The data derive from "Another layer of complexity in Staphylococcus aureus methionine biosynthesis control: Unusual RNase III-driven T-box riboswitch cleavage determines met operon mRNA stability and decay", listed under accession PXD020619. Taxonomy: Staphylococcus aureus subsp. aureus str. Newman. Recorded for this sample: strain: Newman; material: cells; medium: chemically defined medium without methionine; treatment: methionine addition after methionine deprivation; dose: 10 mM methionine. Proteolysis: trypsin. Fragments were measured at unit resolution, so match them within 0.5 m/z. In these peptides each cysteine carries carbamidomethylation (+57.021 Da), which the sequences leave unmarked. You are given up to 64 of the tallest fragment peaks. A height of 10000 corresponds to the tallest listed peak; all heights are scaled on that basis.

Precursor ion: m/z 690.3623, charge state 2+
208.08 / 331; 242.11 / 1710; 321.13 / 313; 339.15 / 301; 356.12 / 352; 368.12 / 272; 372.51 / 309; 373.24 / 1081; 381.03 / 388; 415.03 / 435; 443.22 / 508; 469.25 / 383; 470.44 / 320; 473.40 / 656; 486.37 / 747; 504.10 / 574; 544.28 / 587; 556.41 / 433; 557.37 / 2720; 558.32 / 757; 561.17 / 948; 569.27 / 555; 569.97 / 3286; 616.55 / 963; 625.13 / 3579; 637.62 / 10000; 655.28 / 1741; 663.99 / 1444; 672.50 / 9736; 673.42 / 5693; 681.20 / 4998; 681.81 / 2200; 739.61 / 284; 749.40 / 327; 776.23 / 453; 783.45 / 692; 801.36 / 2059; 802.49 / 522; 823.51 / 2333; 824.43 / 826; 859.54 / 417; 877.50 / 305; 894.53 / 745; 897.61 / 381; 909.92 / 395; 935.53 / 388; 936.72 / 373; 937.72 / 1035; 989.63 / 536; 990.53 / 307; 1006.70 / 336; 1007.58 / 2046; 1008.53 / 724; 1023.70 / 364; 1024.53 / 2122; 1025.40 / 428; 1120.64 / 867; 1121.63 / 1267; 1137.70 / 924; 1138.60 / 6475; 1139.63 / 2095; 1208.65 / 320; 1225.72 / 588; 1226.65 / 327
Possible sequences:
1. LQNSK[+8.0142]EDALMSK[+8.0142] - 99%
Chemical formula: C44[13C]12H98N12[15N]4O21S
Calculated mass: 1378.7097 Da
Precursor error: +0.2 ppm
Matched intensity: 60%
Backbone bonds with an ion: 9 of 11
Protein: DNA polymerase I (polA, A0A0H3K8Y7)
Residues: 230-241
Taxon: Staphylococcus aureus
Order taken from the database: L1-Q2, M10-S11
Annotation:
y6	672.50
y10	1138.60
prec-H2O(2+)	681.20
y10(2+) or b10(2+)	569.97
y5	557.37
b7	823.51
y9	1024.53
y10 iso1	1139.63
y7	801.36
b9	1007.58
y6-NH3	655.28
y2 or b2	242.11
y10-NH3 or b10-NH3	1121.63
y3	373.24
y8	937.72
b10-H2O or y10-H2O	1120.64
b7 iso1	824.43
y5 iso1	558.32
y4	486.37
b8	894.53
b9 iso1	1008.53
y7-H2O	783.45
b11	1225.72
b9-H2O	989.63
y7 iso1	802.49
b4	443.22
y9 iso1	1025.40
b11 iso1	1226.65
b11-NH3	1208.65
b8-NH3	877.50
b3-NH3	339.15